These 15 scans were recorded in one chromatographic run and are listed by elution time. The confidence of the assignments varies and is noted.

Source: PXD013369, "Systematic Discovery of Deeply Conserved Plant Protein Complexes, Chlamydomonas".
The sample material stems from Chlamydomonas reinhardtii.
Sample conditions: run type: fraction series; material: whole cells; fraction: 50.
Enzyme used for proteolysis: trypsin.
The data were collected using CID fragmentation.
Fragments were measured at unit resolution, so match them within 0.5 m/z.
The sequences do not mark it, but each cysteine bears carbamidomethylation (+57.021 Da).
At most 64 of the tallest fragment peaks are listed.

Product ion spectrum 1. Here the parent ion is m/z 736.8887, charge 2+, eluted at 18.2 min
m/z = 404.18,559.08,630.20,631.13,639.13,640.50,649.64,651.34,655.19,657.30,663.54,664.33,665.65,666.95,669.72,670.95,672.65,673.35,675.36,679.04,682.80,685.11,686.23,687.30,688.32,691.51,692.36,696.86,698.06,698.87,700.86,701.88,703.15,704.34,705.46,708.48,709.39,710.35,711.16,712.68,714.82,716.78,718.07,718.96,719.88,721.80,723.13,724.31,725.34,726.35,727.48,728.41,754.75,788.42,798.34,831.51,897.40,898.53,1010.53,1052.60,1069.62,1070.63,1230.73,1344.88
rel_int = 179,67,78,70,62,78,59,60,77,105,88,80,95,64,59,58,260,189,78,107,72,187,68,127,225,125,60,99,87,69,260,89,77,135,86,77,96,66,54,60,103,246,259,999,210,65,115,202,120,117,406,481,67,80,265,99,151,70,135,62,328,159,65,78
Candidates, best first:
  KNGYLVISGHPCK: 99%
What each peak is: 404.18 -> y3+, 657.30 -> b6-H2O+, 675.36 -> b6+, 727.48 -> prec-H2O++, 788.42 -> b7+, 798.34 -> y7+, 897.40 -> y8+, 898.53 -> y8+ M+1, 1010.53 -> y9+, 1052.60 -> b10-NH3+, 1069.62 -> b10+, 1070.63 -> b10+ M+1, 1230.73 -> y11+

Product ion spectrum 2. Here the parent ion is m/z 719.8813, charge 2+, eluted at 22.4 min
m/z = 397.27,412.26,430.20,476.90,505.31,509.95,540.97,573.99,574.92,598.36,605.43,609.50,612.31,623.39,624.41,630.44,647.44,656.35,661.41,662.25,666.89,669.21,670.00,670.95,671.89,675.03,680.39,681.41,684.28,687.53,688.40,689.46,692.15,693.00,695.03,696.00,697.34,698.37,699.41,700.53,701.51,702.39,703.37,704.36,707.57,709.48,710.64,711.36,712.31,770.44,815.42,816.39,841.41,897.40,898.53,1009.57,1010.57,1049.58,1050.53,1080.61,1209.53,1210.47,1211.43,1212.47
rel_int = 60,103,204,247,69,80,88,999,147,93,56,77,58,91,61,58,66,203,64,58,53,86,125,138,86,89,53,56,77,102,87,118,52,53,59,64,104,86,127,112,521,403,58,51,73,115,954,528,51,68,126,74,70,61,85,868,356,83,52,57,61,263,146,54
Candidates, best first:
  TDAAAPAAATPVASPK: 90%
What each peak is: 412.26 -> b5-H2O+ or y9-H2O++, 430.20 -> b5+, 505.31 -> y11++, 540.97 -> y12++, 598.36 -> y6+ or b7+, 669.21 -> b8+ or y15++, 681.41 -> y7-H2O+, 699.41 -> y7+, 710.64 -> prec-H2O++, 770.44 -> y8+, 1009.57 -> y11+, 1010.57 -> y11+ M+1

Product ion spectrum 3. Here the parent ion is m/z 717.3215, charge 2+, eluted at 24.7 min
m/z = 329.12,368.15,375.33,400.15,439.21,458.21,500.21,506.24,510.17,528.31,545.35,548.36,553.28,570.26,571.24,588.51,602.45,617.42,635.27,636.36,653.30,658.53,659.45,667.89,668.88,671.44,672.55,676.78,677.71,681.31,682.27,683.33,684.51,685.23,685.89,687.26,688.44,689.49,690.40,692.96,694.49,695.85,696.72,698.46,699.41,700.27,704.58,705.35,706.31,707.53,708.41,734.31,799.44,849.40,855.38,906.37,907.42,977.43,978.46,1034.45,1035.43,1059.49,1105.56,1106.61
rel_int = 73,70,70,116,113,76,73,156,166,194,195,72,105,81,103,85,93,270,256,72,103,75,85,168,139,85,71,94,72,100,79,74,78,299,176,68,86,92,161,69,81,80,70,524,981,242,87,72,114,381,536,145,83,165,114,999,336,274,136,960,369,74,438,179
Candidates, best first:
  AEGAAGAGDVEMAER: 99%
What each peak is: 329.12 -> b4+, 375.33 -> y3+, 400.15 -> b5+, 439.21 -> b6-H2O+, 500.21 -> a7+, 506.24 -> y4+, 510.17 -> b7-H2O+, 528.31 -> b7+, 553.28 -> y11++, 617.42 -> y13++, 635.27 -> y5+, 636.36 -> y5+ M+1, 708.41 -> prec-H2O++, 734.31 -> y6+, 799.44 -> b10+, 849.40 -> y7+, 906.37 -> y8+, 907.42 -> y8+ M+1, 977.43 -> y9+, 978.46 -> y9+ M+1, 1034.45 -> y10+, 1035.43 -> y10+ M+1, 1059.49 -> b12+, 1105.56 -> y11+, 1106.61 -> y11+ M+1

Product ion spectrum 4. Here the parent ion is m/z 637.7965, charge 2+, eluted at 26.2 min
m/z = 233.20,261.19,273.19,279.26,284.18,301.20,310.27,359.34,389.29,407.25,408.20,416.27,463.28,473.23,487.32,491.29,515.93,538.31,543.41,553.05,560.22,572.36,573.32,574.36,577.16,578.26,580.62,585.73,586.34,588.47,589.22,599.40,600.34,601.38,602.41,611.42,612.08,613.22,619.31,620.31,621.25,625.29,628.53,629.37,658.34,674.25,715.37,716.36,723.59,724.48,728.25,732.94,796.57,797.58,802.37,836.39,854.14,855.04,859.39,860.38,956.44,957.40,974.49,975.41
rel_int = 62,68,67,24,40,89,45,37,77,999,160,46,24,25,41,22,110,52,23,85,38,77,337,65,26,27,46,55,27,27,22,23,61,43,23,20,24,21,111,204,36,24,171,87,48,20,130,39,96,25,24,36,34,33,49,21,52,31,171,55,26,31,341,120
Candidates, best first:
  NWDGSGGNGAALR: 99%
What each peak is: 273.19 -> a2+, 284.18 -> b2-NH3+, 301.20 -> b2+, 359.34 -> y3+, 416.27 -> b3+, 473.23 -> b4+, 487.32 -> y5+, 560.22 -> b5+, 628.53 -> prec-H2O++, 658.34 -> y7+, 674.25 -> b7+, 715.37 -> y8+, 716.36 -> y8+ M+1, 802.37 -> y9+, 859.39 -> y10+, 860.38 -> y10+ M+1, 956.44 -> y11-H2O+, 957.40 -> y11-NH3+, 974.49 -> y11+, 975.41 -> y11+ M+1

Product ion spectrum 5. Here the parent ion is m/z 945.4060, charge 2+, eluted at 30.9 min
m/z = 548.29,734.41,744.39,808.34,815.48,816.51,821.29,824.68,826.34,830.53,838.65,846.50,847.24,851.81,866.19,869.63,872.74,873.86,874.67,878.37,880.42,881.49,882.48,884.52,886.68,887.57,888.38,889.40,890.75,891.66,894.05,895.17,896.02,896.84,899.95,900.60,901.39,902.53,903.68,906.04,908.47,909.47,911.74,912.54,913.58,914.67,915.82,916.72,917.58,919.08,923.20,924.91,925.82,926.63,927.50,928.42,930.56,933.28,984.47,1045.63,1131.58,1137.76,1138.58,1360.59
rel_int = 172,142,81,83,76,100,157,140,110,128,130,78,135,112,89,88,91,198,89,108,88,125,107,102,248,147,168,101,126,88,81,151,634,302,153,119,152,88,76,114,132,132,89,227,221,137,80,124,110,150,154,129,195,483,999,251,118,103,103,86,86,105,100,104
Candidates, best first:
  ELADTDNM(ox)YSSVADQSK: 90%
What each peak is: 548.29 -> y5+, 734.41 -> y7+, 815.48 -> y15-H2O++, 821.29 -> y8+, 888.38 -> b8-H2O+, 889.40 -> b8-H2O+ M+1, 984.47 -> y9+, 1131.58 -> y10+, 1360.59 -> y12+

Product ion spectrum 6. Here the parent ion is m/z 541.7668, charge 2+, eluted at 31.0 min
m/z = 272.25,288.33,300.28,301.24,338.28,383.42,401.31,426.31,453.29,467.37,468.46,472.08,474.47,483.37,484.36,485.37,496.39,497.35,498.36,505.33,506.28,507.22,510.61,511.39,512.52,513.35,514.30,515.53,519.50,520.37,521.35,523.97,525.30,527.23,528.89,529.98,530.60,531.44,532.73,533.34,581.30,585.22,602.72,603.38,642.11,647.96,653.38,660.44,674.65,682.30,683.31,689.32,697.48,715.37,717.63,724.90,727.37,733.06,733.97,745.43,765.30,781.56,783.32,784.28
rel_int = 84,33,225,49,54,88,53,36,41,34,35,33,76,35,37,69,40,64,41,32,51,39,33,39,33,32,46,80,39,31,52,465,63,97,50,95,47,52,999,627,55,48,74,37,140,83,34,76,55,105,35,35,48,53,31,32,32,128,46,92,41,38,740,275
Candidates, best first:
  LWTTNEYR: 99%
What each peak is: 272.25 -> a2+, 300.28 -> b2+, 338.28 -> y2+, 383.42 -> b3-H2O+ or y6-H2O++, 401.31 -> b3+, 467.37 -> y3+, 484.36 -> b4-H2O+, 532.73 -> prec-H2O++, 581.30 -> y4+, 682.30 -> y5+, 683.31 -> y5+ M+1, 727.37 -> b6-H2O+, 745.43 -> b6+, 783.32 -> y6+, 784.28 -> y6+ M+1

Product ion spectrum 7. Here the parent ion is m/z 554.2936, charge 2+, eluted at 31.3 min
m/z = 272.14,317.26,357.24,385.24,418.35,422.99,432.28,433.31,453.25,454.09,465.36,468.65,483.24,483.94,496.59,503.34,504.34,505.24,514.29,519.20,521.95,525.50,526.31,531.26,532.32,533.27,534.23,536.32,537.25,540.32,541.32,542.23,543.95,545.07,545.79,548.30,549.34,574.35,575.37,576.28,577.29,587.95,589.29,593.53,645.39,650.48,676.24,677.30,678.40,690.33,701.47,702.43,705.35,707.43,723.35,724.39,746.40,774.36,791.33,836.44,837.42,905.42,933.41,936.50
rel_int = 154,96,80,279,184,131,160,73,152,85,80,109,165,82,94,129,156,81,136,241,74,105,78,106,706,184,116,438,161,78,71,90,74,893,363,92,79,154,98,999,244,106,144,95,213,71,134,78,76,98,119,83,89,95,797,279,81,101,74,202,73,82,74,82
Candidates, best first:
  AAELFGTTAAR: 99%
What each peak is: 272.14 -> b3+, 317.26 -> y3+, 357.24 -> a4+, 385.24 -> b4+, 418.35 -> y4+, 483.24 -> y9++, 514.29 -> b5-H2O+, 519.20 -> y5+, 532.32 -> b5+, 533.27 -> b5+ M+1, 545.07 -> prec-H2O++, 576.28 -> y6+, 577.29 -> y6+ M+1, 589.29 -> b6+, 690.33 -> b7+, 705.35 -> y7-H2O+, 723.35 -> y7+, 724.39 -> y7+ M+1, 791.33 -> b8+, 836.44 -> y8+, 837.42 -> y8+ M+1, 933.41 -> b10+

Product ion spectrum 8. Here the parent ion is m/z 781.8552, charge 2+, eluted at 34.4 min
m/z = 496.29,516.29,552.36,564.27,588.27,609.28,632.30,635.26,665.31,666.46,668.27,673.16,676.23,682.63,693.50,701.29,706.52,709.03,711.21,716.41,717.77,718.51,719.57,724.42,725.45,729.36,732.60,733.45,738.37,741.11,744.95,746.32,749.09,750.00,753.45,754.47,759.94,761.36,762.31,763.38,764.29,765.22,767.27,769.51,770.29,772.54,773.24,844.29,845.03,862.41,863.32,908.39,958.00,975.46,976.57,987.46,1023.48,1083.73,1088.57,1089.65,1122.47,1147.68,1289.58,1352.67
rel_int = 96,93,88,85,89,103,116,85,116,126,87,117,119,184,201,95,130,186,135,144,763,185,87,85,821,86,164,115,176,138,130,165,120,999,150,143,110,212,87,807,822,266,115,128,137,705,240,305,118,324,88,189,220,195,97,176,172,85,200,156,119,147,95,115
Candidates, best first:
  LPDDM(ox)LTENDEVR: 99%
What each peak is: 588.27 -> b5+, 632.30 -> y5+, 701.29 -> b6+, 725.45 -> y12++, 761.36 -> y6+, 762.31 -> y6+ M+1, 772.54 -> prec-H2O++, 862.41 -> y7+, 863.32 -> y7+ M+1, 975.46 -> y8+, 976.57 -> y8+ M+1, 1122.47 -> y9+, 1289.58 -> b11+, 1352.67 -> y11+

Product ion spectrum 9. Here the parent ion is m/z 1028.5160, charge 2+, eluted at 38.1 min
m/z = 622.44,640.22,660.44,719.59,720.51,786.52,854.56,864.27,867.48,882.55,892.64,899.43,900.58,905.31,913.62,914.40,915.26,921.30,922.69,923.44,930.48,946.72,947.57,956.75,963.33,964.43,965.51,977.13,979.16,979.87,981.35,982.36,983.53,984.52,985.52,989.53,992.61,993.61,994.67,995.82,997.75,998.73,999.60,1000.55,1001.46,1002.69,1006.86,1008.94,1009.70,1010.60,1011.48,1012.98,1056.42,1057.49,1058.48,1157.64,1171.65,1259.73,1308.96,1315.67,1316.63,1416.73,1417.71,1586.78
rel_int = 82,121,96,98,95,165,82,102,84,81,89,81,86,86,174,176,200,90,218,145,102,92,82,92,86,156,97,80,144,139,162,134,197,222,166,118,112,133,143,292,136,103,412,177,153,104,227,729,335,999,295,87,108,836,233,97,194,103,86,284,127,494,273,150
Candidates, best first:
  VEAGLGITGSNPGGDANGTQLK: 90%
What each peak is: 622.44 -> b7-H2O+, 660.44 -> y6+, 867.48 -> b10-H2O+, 979.16 -> y21++, 999.60 -> b11+, 1000.55 -> b11+ M+1, 1057.49 -> y11+, 1058.48 -> y11+ M+1, 1171.65 -> y12+, 1315.67 -> y14+, 1316.63 -> y14+ M+1, 1416.73 -> y15+, 1417.71 -> y15+ M+1, 1586.78 -> y17+

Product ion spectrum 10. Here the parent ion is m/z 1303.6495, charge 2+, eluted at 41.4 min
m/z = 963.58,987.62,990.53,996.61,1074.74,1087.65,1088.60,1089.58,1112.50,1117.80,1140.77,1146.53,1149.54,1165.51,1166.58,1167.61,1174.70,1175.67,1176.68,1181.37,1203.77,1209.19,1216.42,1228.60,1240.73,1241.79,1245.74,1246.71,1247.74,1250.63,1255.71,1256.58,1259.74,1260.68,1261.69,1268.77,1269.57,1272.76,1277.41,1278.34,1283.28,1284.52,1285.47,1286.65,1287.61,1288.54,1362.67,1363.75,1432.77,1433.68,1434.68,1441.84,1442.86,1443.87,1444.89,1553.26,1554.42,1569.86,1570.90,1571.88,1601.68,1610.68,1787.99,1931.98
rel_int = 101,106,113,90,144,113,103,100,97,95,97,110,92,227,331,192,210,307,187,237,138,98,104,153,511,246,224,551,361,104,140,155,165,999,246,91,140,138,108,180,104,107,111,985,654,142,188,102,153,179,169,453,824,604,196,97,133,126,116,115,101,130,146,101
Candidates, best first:
  FVAQACGSSEQPVASTSGQVQLVAGK: 60%
What each peak is: 1087.65 -> y11+, 1165.51 -> b11+, 1174.70 -> y12+, 1245.74 -> y13+, 1432.77 -> b14+, 1441.84 -> y15+, 1569.86 -> y16+, 1570.90 -> y16+ M+1

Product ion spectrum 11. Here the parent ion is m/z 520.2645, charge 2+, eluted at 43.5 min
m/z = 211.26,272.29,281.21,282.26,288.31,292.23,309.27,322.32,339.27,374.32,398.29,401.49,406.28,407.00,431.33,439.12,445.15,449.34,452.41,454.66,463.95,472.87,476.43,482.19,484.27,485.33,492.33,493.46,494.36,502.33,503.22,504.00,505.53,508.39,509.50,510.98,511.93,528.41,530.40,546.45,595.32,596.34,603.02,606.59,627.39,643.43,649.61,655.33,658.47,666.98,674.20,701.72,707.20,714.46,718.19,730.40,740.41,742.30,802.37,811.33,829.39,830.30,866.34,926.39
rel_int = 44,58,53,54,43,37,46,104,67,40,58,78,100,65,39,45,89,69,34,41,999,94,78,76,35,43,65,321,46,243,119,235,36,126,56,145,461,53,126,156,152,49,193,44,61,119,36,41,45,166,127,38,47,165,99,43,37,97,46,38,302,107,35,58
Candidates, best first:
  LPSFSGEFR: 99%
What each peak is: 211.26 -> b2+, 322.32 -> y2+, 406.28 -> y7-H2O++, 445.15 -> b4+, 463.95 -> y8++, 508.39 -> y4+, 509.50 -> y4+ M+1, 595.32 -> y5+, 596.34 -> y5+ M+1, 718.19 -> b7+, 742.30 -> y6+, 811.33 -> y7-H2O+, 829.39 -> y7+, 830.30 -> y7+ M+1, 926.39 -> y8+

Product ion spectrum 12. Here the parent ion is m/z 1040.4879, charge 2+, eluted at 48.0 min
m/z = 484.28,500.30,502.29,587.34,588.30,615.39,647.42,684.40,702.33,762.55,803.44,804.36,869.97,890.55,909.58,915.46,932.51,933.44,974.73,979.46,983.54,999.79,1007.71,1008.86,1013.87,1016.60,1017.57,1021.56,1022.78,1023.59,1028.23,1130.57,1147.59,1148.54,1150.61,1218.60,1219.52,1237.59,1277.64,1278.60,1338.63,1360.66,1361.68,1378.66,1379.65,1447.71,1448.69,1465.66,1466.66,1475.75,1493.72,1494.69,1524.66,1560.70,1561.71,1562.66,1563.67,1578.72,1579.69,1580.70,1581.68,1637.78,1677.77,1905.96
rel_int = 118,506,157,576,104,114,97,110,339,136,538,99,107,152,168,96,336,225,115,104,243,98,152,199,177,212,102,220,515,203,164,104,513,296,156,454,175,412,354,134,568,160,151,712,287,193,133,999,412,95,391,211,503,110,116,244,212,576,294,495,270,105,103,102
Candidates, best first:
  MISAVLSCATNETDSPDLR: 99%
What each peak is: 484.28 -> b5-H2O+, 500.30 -> y4+, 502.29 -> b5+, 587.34 -> y5+, 588.30 -> y5+ M+1, 615.39 -> b6+, 684.40 -> b7-H2O+ or y6-H2O+, 702.33 -> y6+, 803.44 -> y7+, 804.36 -> y7+ M+1, 909.58 -> y17-H2O++, 915.46 -> b9-H2O+ or y8-NH3+, 932.51 -> y8+, 1016.60 -> b10-H2O+, 1017.57 -> b10-H2O+ M+1, 1130.57 -> b11-H2O+, 1147.59 -> y10+, 1218.60 -> y11+, 1219.52 -> y11+ M+1, 1277.64 -> b12+, 1278.60 -> b12+ M+1, 1360.66 -> b13-H2O+, 1361.68 -> b13-H2O+ M+1, 1378.66 -> y12+, 1379.65 -> y12+ M+1, 1447.71 -> y13-H2O+, 1448.69 -> y13-H2O+ M+1, 1465.66 -> y13+, 1466.66 -> y13+ M+1, 1475.75 -> b14-H2O+, 1493.72 -> b14+, 1494.69 -> b14+ M+1, 1560.70 -> y14-H2O+, 1561.71 -> y14-NH3+, 1562.66 -> b15-H2O+, 1578.72 -> y14+, 1579.69 -> y14+ M+1, 1580.70 -> b15+, 1581.68 -> b15+ M+1, 1677.77 -> y15+ or b16+, 1905.96 -> b18+

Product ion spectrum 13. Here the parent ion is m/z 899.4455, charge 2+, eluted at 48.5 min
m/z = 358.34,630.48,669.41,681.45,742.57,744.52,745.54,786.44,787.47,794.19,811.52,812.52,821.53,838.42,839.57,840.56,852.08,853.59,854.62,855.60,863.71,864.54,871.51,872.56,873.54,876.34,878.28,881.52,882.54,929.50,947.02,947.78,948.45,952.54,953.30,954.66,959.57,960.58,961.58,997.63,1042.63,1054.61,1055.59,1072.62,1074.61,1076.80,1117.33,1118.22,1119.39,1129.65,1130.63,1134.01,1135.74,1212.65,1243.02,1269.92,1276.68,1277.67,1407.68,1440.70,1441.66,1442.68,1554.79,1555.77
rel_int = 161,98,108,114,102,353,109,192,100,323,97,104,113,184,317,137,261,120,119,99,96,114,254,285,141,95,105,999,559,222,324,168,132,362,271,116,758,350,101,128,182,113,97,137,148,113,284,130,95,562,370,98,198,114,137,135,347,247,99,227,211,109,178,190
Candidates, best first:
  VGYAMFGISQGTEVNPK: 99%
What each peak is: 358.34 -> y3+, 669.41 -> b6+, 744.52 -> y7+, 745.54 -> y7+ M+1, 811.52 -> a8+, 821.53 -> b8-H2O+ or y15++, 839.57 -> b8+, 840.56 -> b8+ M+1, 872.56 -> y8+, 873.54 -> y8+ M+1, 959.57 -> y9+, 960.58 -> y9+ M+1, 1054.61 -> b10+, 1072.62 -> y10+, 1129.65 -> y11+, 1130.63 -> y11+ M+1, 1212.65 -> b12+, 1276.68 -> y12+, 1277.67 -> y12+ M+1, 1407.68 -> y13+, 1440.70 -> b14+, 1441.66 -> b14+ M+1, 1554.79 -> b15+, 1555.77 -> b15+ M+1

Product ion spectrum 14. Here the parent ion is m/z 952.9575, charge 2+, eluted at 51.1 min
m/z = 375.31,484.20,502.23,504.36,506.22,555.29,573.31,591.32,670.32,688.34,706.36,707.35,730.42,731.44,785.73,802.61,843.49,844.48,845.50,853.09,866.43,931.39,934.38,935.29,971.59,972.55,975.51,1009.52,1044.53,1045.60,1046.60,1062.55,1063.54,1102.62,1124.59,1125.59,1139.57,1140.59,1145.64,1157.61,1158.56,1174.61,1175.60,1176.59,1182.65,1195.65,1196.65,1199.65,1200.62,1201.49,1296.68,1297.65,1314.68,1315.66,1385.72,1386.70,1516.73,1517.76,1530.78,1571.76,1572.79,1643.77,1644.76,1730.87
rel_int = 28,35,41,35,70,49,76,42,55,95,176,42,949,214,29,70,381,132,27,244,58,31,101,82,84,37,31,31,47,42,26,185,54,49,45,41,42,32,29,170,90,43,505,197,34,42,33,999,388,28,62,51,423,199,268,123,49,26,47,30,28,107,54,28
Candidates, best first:
  TVTSMADPMQLPEEISR: 99%
What each peak is: 375.31 -> y3+, 502.23 -> b5-H2O+, 504.36 -> y4+, 573.31 -> b6-H2O+, 591.32 -> b6+, 688.34 -> b7-H2O+, 706.36 -> b7+, 707.35 -> b7+ M+1, 730.42 -> y6+, 731.44 -> y6+ M+1, 802.61 -> y14++, 843.49 -> y7+, 844.48 -> y7+ M+1, 853.09 -> y15++, 934.38 -> b9+, 971.59 -> y8+, 972.55 -> y8+ M+1, 1044.53 -> b10-H2O+, 1062.55 -> b10+, 1063.54 -> b10+ M+1, 1102.62 -> y9+, 1157.61 -> b11-H2O+, 1175.60 -> b11+, 1176.59 -> b11+ M+1, 1182.65 -> y10-NH3+, 1199.65 -> y10+, 1200.62 -> y10+ M+1, 1296.68 -> y11-H2O+, 1314.68 -> y11+, 1315.66 -> y11+ M+1, 1385.72 -> y12+, 1386.70 -> y12+ M+1, 1516.73 -> y13+, 1517.76 -> y13+ M+1, 1530.78 -> b14+, 1643.77 -> b15+, 1644.76 -> b15+ M+1, 1730.87 -> b16+

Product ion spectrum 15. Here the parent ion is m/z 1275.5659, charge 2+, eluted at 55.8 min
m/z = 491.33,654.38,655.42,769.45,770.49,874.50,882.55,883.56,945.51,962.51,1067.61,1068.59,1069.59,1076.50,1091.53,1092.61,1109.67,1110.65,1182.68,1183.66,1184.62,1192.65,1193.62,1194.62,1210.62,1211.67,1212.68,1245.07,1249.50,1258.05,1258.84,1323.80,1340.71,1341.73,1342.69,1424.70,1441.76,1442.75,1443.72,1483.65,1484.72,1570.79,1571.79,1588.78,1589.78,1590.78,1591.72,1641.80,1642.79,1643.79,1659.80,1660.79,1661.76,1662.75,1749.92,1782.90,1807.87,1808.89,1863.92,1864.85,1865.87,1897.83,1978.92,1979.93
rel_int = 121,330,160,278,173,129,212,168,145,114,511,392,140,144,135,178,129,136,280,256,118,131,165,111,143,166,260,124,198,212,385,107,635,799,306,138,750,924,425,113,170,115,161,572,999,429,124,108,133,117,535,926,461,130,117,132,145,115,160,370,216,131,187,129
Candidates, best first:
  DGIDATNGFAFTGTDGGALDYAMNR: 90%
What each peak is: 491.33 -> y4+, 654.38 -> y5+, 655.42 -> y5+ M+1, 769.45 -> y6+, 770.49 -> y6+ M+1, 874.50 -> b9-NH3+, 882.55 -> y7+, 945.51 -> b10-NH3+, 962.51 -> b10+, 1067.61 -> y10+, 1068.59 -> y10+ M+1, 1091.53 -> b11-H2O+, 1092.61 -> b11-NH3+, 1109.67 -> b11+, 1182.68 -> y11+, 1183.66 -> y11+ M+1, 1192.65 -> b12-H2O+, 1193.62 -> b12-NH3+, 1194.62 -> b12-NH3+ M+1, 1210.62 -> b12+, 1340.71 -> y13+, 1424.70 -> y14-NH3+, 1441.76 -> y14+, 1483.65 -> b15+, 1570.79 -> y15-H2O+, 1571.79 -> y15-NH3+, 1588.78 -> y15+, 1641.80 -> y16-H2O+, 1642.79 -> y16-NH3+, 1643.79 -> y16-NH3+ M+1, 1659.80 -> y16+, 1863.92 -> y18+